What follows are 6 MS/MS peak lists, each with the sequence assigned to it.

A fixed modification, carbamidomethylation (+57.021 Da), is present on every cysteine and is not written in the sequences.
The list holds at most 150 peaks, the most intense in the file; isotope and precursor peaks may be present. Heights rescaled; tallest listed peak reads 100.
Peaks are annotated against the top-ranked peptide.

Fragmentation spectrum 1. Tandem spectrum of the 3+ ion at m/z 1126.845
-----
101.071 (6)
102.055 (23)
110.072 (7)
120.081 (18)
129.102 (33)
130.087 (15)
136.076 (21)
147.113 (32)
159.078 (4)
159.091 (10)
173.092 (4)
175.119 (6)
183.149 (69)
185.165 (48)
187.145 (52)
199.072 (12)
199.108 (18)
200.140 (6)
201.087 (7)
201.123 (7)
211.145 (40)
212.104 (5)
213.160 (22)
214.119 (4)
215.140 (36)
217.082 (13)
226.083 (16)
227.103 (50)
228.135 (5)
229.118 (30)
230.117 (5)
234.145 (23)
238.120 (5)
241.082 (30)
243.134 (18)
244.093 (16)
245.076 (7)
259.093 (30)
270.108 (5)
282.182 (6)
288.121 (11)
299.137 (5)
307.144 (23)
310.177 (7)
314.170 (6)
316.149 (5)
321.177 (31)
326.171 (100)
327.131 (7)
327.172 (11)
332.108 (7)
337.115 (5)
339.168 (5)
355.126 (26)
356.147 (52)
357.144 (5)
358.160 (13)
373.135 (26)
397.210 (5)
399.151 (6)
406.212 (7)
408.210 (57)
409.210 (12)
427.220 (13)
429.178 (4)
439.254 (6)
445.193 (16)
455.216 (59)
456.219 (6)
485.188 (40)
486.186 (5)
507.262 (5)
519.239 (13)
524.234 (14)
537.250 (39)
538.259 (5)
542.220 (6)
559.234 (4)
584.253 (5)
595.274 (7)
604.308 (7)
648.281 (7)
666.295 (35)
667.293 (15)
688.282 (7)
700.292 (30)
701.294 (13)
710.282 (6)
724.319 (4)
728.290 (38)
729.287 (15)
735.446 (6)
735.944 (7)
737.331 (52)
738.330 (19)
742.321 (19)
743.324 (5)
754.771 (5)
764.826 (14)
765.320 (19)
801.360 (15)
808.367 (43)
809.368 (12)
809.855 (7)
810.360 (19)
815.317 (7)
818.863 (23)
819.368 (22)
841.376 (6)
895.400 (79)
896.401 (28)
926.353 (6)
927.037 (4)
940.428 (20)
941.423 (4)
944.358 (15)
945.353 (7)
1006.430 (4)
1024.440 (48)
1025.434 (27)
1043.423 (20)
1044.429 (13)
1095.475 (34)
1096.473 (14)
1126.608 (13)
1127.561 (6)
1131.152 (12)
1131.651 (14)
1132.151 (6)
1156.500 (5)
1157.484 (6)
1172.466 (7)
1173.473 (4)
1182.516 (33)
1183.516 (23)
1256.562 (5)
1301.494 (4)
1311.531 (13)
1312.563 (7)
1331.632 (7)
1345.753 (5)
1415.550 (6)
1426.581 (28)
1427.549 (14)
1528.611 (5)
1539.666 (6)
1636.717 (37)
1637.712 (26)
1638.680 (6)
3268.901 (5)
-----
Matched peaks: y1 at 147.113, y2 at 234.145, y3 at 321.177, y4 at 408.210, y5 at 537.250, y6 at 666.295, y7 at 737.331, y8 at 808.367, y9 at 895.400, y10 at 1024.440, y11 at 1095.475, y12 at 1182.516, y14 at 1426.581, y15 at 1539.666, y16 at 1636.717, y16^2 at 818.863, b2 at 213.160, b4 at 439.254, y1-18 at 129.102, y1-17 at 130.087, y5-18 at 519.239, y6-18 at 648.281, y10-18 at 1006.430, y16-18^2 at 809.855, a2 at 185.165, int(ESA-18) at 270.108, int(ESA) at 288.121, int(SEV) at 316.149, int(VPE) at 326.171, int(DES) at 332.108, int(EEN-18) at 355.126, int(PEE) at 356.147, int(EVE) at 358.160, int(EEN) at 373.135, int(SEVE) at 445.193, int(VPEE) at 455.216, int(PEEE) at 485.188, int(PEEEGW) at 728.290, immonium E at 102.055, immonium W at 159.091, int(VPE) 13C at 327.172, y4 13C at 409.210, int(VPEE) 13C at 456.219, y6 13C at 667.293, int(PEEEGW) 13C at 729.287, y7 13C at 738.330, y8 13C at 809.368, y16-18^2 13C at 810.360, y16^2 13C at 819.368, y9 13C at 896.401, y11 13C at 1096.473, y12 13C at 1183.516, y16 13C at 1637.712
Interpretation: IVPEEEGWSEVEENLPLDESAESAAEESSSK at M+2
How sure: 90%
Runners-up: IVPEEEGWSEVEEN(deam)LPLDESAESAAEESSSK at M+1 (10%)
Either deamidation, or the instrument picked a heavier isotope.
Theoretical neutral mass: 3375.5002 Da; Observed mass: 3377.513 Da (M+2 peak); Order taken from the database: I1-V2, P3-E4, E5-L15, D18-E19

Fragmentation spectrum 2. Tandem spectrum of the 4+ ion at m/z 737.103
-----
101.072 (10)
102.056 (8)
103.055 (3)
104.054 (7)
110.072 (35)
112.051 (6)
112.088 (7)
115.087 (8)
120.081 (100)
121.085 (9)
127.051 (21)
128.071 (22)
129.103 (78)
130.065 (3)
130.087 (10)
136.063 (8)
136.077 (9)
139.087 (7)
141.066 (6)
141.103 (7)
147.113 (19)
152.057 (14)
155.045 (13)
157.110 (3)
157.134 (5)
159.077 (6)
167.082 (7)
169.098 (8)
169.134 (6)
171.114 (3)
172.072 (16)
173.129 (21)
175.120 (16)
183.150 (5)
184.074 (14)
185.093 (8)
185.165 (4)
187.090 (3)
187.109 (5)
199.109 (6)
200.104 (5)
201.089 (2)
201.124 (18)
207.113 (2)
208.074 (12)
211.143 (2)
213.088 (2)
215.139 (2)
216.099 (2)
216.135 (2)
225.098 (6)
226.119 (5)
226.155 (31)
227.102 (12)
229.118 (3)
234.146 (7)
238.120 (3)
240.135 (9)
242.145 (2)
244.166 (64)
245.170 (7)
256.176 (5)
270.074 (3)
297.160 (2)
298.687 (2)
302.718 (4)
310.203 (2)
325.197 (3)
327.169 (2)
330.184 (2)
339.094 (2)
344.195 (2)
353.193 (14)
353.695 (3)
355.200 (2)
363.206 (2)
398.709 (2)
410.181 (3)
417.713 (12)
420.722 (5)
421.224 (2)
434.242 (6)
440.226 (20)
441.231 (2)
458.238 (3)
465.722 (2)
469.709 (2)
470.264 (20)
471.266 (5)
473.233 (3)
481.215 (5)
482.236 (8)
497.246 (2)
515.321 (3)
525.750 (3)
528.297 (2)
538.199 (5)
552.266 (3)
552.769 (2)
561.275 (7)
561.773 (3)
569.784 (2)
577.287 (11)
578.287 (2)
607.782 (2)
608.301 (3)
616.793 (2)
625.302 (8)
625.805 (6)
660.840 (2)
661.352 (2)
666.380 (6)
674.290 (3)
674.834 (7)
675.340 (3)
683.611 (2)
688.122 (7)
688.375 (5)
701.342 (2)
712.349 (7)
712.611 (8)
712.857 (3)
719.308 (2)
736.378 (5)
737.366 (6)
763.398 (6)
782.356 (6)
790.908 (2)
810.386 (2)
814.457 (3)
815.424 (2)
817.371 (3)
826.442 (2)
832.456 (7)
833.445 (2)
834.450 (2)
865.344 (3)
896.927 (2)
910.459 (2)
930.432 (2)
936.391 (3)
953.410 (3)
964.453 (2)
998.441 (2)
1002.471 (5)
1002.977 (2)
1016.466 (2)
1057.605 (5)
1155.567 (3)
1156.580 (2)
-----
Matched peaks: y1 at 147.113, y2 at 244.166, y3^2 at 187.109, y4 at 470.264, y6 at 666.380, y8 at 930.432, y8^2 at 465.722, y10 at 1155.567, b2 at 256.176, b4 at 538.199, b11^2 at 674.290, y1-18 at 129.103, y1-17 at 130.087, y2-18 at 226.155, y3-18 at 355.200, y8-98 at 832.456, y10-98 at 1057.605, y10-17^2 at 569.784, y14-17^2 at 790.908, y15-98^2 at 814.457, b2-17^2 at 120.081, b3-98 at 325.197, b4-98 at 440.226, b5-98 at 577.287, b6-98^2 at 353.193, b7-98^2 at 417.713, b8-98^2 at 482.236, b9-98^2 at 525.750, b10-98^2 at 561.275, b11-98^2 at 625.302, b12-98^2 at 674.834, prec-98^4 at 712.349, int(SA-18) at 141.066, int(SA) at 159.077, int(PE-28) at 199.109, int(AQ) at 200.104, int(SQ) at 216.099, int(PE) at 227.102, int(SQK) at 344.195, immonium Q at 101.072, immonium E at 102.056, immonium H at 110.072, immonium R-17 at 112.088, y2 13C at 245.170, b6-98^2 13C at 353.695, b4-98 13C at 441.231, y4 13C at 471.266, b10-98^2 13C at 561.773, b5-98 13C at 578.287, b11-98^2 13C at 625.805, b12-98^2 13C at 675.340, y10 13C at 1156.580
Interpretation: RVS(ph)DHKEESAQVSQKPKPS(ph)PVPEPK at M+1
How sure: 90%
Runners-up: RVS(ph)DHKEESAQVS(ph)QKPKPSPVPEPK at M+1 (10%)
Positional isomers that this scan does not fully resolve.
Theoretical neutral mass: 2943.3893 Da; Observed mass: 2944.383 Da (M+1 peak); Order taken from the database: R1-V2, S3-D4, H5-Q11, V12-K15, P16-K17, P18-S19, P20-V21

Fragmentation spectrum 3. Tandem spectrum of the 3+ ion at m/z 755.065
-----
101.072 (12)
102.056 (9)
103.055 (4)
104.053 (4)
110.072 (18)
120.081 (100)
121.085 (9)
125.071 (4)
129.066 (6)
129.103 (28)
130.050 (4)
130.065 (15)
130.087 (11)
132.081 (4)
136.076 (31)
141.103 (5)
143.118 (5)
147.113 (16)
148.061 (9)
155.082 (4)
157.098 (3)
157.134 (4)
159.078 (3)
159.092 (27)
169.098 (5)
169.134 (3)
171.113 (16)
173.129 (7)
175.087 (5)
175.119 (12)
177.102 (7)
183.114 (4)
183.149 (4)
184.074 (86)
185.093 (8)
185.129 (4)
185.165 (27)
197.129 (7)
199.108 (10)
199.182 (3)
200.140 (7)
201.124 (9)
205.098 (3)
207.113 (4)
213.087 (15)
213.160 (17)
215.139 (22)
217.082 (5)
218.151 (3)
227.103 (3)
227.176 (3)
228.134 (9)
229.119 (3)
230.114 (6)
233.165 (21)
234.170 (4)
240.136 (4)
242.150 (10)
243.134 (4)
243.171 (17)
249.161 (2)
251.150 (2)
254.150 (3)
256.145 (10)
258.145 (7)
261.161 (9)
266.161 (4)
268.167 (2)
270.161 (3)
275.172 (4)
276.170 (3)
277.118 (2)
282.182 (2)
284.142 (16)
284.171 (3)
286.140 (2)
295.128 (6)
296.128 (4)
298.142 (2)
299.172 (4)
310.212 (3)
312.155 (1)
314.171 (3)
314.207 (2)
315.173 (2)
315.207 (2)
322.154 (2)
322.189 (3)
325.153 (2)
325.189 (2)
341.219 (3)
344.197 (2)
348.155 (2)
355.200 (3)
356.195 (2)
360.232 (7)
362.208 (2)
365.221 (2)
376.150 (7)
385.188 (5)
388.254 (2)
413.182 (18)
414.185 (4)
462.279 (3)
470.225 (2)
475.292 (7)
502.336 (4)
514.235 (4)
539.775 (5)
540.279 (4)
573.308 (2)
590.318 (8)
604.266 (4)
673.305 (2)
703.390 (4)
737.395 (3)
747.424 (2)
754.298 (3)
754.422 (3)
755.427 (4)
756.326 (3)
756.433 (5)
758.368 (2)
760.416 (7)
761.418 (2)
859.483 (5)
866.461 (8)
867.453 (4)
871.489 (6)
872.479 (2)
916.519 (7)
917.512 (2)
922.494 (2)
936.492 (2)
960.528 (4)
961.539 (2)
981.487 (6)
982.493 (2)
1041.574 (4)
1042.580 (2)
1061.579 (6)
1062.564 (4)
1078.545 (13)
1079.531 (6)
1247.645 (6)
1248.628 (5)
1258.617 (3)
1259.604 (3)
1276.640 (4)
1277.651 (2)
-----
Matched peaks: y1 at 147.113, y2 at 275.172, y3 at 388.254, y4 at 475.292, y5 at 590.318, y6 at 703.390, y7 at 866.461, y8 at 981.487, y9 at 1078.545, y9^2 at 539.775, y11 at 1276.640, b2 at 213.160, b3 at 360.232, y1-18 at 129.103, y1-17 at 130.087, y2-17 at 258.145, y11-18 at 1258.617, y11-17 at 1259.604, a2 at 185.165, int(FIT-18) at 344.197, int(FIT) at 362.208, int(PDY) at 376.150, int(TPW) at 385.188, int(PWE) at 413.182, int(PDYID) at 604.266, immonium Q at 101.072, immonium E at 102.056, immonium F at 120.081, immonium Y at 136.076, immonium W at 159.092, immonium F 13C at 121.085, int(PWE) 13C at 414.185, y9^2 13C at 540.279, y8 13C at 982.493, y11 13C at 1277.651
Interpretation: LVFITPWEPTPDYIDSLQK at M+1
How sure: 99%
Theoretical neutral mass: 2261.1620 Da; Observed mass: 2262.173 Da (M+1 peak); Order taken from the database: L1-V2, I4-E8, P9-T10

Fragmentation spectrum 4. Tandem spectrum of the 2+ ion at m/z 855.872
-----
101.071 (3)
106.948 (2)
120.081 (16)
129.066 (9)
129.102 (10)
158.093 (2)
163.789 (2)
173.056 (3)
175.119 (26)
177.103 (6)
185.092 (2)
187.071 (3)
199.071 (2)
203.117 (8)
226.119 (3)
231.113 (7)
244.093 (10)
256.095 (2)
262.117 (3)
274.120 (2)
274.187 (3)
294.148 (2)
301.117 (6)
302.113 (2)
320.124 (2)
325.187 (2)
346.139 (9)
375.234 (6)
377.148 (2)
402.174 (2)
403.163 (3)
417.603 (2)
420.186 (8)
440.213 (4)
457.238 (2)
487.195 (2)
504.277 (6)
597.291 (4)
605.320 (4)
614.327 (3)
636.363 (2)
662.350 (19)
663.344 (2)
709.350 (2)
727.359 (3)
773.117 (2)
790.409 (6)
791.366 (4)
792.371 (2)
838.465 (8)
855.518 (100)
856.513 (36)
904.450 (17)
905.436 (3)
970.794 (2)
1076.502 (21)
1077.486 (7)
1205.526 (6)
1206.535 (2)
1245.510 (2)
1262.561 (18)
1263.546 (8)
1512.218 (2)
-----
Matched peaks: y1 at 175.119, y2 at 274.187, y3 at 375.234, y4 at 504.277, y5 at 605.320, y6 at 662.350, y7 at 790.409, y8 at 904.450, y10 at 1076.502, y11 at 1205.526, y12 at 1262.561, b2 at 129.066, b3 at 244.093, b4 at 301.117, y1-17 at 158.093, b6-18 at 487.195, a2 at 101.071, int(DG) at 173.056, int(AD) at 187.071, int(GFG) at 262.117, int(DGF) at 320.124, int(DGFG) at 377.148, immonium F at 120.081, y11 13C at 1206.535
Interpretation: GADGFGEGDNQGTETVR at M+1
How sure: 99%
Theoretical neutral mass: 1708.7289 Da; Observed mass: 1709.729 Da (M+1 peak); Order taken from the database: G1-A2, G8-D9

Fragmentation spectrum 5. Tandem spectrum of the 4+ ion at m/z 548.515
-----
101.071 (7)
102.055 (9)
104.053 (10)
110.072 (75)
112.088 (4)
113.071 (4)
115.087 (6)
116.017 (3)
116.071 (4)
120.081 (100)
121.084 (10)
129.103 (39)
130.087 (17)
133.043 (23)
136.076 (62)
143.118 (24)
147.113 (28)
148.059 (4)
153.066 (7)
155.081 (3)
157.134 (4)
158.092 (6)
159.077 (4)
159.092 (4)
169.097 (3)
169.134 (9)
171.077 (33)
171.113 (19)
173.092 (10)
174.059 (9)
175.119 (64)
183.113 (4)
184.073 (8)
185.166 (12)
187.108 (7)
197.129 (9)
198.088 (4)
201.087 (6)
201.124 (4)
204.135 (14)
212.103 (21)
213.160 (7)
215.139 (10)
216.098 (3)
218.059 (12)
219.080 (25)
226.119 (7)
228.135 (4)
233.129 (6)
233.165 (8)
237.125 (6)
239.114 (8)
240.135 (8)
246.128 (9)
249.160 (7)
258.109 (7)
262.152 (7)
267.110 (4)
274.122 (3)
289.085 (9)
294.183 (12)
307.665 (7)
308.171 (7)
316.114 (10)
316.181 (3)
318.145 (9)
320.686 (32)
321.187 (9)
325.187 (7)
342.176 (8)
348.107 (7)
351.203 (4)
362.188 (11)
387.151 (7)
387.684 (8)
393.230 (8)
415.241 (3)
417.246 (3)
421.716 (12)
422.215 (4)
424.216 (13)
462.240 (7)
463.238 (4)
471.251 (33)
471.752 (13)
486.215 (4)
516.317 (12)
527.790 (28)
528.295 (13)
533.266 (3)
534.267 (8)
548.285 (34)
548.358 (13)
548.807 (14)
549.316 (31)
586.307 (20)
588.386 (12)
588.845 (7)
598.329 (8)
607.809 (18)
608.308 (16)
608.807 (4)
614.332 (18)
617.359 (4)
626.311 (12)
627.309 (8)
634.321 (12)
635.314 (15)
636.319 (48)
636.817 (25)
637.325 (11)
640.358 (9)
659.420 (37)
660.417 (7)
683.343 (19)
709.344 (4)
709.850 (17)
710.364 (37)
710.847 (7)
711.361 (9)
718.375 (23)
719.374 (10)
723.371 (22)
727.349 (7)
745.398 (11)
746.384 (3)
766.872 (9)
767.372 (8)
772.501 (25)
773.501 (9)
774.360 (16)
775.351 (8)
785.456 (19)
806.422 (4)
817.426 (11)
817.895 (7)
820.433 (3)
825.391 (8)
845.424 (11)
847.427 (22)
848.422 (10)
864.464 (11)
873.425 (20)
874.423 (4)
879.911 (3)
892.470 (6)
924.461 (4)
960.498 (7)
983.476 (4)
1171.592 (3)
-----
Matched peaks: y1 at 175.119, y5 at 640.358, y5^2 at 320.686, y7^2 at 421.716, y8^2 at 471.251, y9^2 at 527.790, y10^2 at 607.809, y11^2 at 636.319, y12^2 at 709.850, y13^2 at 766.872, b2 at 171.113, b5 at 486.215, y1-17 at 158.092, y3-17 at 415.241, y7-17 at 825.391, y8-17 at 924.461, y8-18^2 at 462.240, y16-17^2 at 879.911, a2 at 143.118, int(DAA) at 258.109, int(AED) at 316.114, int(AEDA) at 387.151, immonium E at 102.055, immonium H at 110.072, immonium R-17 at 112.088, immonium F at 120.081, immonium C(cam) at 133.043, immonium F 13C at 121.084, y5^2 13C at 321.187, y7^2 13C at 422.215, y8^2 13C at 471.752, y9^2 13C at 528.295, y10^2 13C at 608.308, y10^2 13C2 at 608.807, y11^2 13C at 636.817, y13^2 13C at 767.372
Interpretation: VAEDAATNFGCIVSDAHTRR at M+1
How sure: 98%
Theoretical neutral mass: 2189.0284 Da; Observed mass: 2190.031 Da (M+1 peak); Order taken from the database: V1-A2, E3-A5, A6-T7, S14-D15, A16-R19

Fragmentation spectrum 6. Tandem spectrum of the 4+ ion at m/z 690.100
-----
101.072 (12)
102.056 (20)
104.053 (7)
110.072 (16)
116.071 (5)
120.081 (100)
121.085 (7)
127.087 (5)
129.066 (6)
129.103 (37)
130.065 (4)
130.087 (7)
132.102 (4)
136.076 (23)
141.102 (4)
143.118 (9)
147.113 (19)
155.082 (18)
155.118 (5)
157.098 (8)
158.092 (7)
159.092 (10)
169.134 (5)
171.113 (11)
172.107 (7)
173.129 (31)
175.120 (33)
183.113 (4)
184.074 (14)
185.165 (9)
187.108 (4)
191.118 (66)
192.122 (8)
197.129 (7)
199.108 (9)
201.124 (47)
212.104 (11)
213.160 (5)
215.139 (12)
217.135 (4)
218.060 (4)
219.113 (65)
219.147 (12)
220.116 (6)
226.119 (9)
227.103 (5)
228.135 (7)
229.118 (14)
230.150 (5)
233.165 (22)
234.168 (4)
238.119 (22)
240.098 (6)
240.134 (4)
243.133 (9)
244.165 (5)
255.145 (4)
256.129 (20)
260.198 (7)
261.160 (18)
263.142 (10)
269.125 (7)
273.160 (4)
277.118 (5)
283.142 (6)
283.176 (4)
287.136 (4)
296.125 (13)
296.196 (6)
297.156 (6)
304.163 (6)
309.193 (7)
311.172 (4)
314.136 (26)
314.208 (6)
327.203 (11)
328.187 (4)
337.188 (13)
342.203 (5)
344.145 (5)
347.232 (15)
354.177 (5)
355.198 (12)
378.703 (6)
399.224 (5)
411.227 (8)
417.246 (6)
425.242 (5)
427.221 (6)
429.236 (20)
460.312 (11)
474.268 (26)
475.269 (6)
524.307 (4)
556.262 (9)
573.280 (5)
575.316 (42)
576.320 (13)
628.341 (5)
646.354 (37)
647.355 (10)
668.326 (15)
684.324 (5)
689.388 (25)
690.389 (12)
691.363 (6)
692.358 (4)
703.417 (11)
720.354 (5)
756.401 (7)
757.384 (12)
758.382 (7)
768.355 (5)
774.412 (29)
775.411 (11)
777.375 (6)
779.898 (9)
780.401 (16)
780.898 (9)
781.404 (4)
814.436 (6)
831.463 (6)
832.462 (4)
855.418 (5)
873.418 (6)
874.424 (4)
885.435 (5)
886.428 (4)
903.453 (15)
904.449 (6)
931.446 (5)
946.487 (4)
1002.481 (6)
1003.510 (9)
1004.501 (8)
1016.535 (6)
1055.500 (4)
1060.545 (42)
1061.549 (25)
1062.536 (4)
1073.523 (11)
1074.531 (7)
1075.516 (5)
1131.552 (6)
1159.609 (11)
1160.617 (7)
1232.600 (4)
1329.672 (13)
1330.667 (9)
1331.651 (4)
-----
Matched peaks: y1 at 175.120, y2 at 304.163, y3 at 417.246, y4 at 474.268, y5 at 575.316, y6 at 646.354, y7 at 774.412, y8 at 903.453, y9 at 1016.535, y10 at 1131.552, y11 at 1232.600, y12 at 1329.672, b2 at 230.150, b5 at 573.280, b6 at 720.354, b7 at 777.375, b9 at 931.446, b10 at 1002.481, b11 at 1073.523, y1-17 at 158.092, y2-17 at 287.136, y6-18 at 628.341, y7-18 at 756.401, y7-17 at 757.384, y7-18^2 at 378.703, y8-18 at 885.435, b5-17 at 556.262, b11-18 at 1055.500, a6 at 692.358, int(GPG) at 212.104, int(PGA) at 226.119, int(PGT-18) at 238.119, int(AAP) at 240.134, int(PGT) at 256.129, int(GPGA) at 283.142, int(PTD-18) at 296.125, int(PGAA) at 297.156, int(PTD) at 314.136, int(DDL) at 344.145, int(PGTV) at 355.198, int(TVPT) at 399.224, int(PTDL) at 427.221, int(PTDLEQ) at 684.324, immonium Q at 101.072, immonium E at 102.056, immonium F at 120.081, immonium F 13C at 121.085, y4 13C at 475.269, y5 13C at 576.320, y6 13C at 647.355, y7-17 13C at 758.382, y7 13C at 775.411, y8 13C at 904.449, b11 13C at 1074.531, y12 13C at 1330.667
Interpretation: TKDDLFGPGAAPGTVPTDLEQATGLER at M+1
How sure: 99%
Theoretical neutral mass: 2755.3665 Da; Observed mass: 2756.371 Da (M+1 peak); Order taken from the database: T1-K2, D3-L5, P8-G9, P12-V15

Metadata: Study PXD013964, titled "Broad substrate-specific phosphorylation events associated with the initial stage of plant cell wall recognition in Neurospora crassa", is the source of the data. Source organism: Neurospora crassa. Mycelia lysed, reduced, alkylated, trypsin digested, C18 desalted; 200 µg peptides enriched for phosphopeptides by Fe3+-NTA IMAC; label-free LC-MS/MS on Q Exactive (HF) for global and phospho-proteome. Enzyme used for proteolysis: trypsin.